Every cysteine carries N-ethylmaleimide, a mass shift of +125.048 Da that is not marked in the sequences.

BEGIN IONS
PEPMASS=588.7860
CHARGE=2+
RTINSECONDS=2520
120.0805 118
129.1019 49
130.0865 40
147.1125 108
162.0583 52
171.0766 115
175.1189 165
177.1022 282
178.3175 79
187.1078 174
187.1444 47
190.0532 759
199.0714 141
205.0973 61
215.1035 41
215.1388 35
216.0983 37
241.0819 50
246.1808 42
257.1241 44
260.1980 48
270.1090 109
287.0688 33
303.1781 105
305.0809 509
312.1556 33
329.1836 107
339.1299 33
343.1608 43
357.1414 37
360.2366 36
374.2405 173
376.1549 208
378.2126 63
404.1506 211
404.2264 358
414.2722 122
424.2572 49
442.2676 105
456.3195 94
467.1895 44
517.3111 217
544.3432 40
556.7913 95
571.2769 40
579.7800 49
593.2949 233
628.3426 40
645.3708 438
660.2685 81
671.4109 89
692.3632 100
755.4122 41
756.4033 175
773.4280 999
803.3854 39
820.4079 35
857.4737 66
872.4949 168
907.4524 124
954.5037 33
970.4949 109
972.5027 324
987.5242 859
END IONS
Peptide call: (ac)-M(ox)DVQQLTQR (0.99)
Modified residues: acetylation on the N-terminus and oxidation on M1
Explained intensity: 66%
Residues the ladder does not order: none
Fragment matches:
773.43	y6
987.52	y8
190.05	b1
305.08	b2
645.37	y5
404.23	y3
517.31	y4
404.15	b3
376.15	a3
756.40	y6-17
187.11	int(DV-28)
872.49	y7
175.12	y1
970.49	y8-17
303.18	y2
556.79	prec-64^2
660.27	b5
378.21	y6-18^2
162.06	a1
241.08	b2-64
579.78	prec-18^2
187.14	int(LT-28)
257.12	int(QQ)
343.16	int(DVQ)
215.10	int(DV)
755.41	y6-18
628.34	y5-17
215.14	int(LT)
287.07	b2-18

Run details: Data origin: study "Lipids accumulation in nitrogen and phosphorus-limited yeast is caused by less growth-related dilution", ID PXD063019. The study's record names Yarrowia lipolytica and Rhodotorula toruloides. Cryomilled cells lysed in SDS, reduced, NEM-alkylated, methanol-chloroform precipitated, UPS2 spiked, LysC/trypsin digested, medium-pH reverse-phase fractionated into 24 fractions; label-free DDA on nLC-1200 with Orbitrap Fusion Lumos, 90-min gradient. The protease here was trypsin. Fragmentation was done with HCD.